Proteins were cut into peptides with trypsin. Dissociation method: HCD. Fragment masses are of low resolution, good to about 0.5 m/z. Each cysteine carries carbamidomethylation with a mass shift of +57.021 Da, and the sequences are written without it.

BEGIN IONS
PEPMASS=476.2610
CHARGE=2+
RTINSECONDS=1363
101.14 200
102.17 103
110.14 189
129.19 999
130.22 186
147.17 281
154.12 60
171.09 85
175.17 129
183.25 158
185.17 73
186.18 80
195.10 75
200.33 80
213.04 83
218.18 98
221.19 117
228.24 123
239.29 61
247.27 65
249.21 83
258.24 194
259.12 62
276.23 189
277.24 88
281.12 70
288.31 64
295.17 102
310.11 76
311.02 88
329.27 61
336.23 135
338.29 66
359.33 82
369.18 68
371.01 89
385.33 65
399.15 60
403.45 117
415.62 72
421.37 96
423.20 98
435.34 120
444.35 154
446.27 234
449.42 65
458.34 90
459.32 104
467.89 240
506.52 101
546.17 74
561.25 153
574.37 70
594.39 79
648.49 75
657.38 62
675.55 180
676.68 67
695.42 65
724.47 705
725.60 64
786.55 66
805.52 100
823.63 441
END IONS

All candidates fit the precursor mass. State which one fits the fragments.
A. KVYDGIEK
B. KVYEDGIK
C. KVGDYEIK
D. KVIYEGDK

KVYDGIEK, option A.

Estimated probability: 99%
Marked peaks:
- y1+, 147.17
- y2+, 276.23
- y4+, 446.27
- y5+, 561.25
- y6+, 724.47
- y7+, 823.63
- b2+, 228.24
- b4+, 506.52
- b7+, 805.52
- y1-H2O+, 129.19
- y2-H2O+, 258.24
- b5-NH3+, 546.17
- a1+, 101.14
- a2+, 200.33
- a6+, 648.49
- b7++ or y7-H2O++, 403.45
- y6+ isotope, 725.60